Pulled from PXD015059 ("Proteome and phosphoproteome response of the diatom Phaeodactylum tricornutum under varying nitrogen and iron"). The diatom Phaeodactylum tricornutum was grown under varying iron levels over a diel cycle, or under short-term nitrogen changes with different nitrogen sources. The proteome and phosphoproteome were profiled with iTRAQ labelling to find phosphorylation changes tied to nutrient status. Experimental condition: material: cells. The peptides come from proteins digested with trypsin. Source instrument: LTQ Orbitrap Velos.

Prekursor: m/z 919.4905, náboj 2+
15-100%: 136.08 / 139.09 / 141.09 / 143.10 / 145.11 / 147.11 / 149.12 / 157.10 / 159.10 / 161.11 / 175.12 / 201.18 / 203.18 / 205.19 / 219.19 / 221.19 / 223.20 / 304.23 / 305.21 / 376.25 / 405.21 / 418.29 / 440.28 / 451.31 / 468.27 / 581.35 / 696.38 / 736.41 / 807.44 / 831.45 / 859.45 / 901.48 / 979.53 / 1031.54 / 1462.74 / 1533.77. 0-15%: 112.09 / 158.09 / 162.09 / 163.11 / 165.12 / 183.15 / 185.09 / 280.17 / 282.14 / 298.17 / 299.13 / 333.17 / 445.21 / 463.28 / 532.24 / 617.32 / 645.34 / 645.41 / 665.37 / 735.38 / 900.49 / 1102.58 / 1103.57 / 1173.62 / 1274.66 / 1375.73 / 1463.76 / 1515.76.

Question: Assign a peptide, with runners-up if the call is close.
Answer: [iTRAQ8plex]-YLDYPSNTEK[iTRAQ8plex]
How sure: very high, 99%

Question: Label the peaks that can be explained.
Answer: b(3) at 696.38; b(1) at 468.27; cleaved tag at 305.21; y(1) at 451.31; b(4) at 859.45; a(1) at 440.28; Y immonium at 136.08; y(6) at 979.53; b(2) at 581.35; a(4) at 831.45; PSN internal at 299.13

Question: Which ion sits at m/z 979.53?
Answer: The signal at m/z 979.53 is annotated y(6): the last 6 residues (PSNTEK), charge 1+.

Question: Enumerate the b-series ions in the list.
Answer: b1, b2, b3 and b4.

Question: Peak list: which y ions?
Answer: y1 and y6.

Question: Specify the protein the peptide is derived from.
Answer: Uncharacterized protein (PTTT1_LOCUS19568, A0A8J9S426), residues 108 to 117.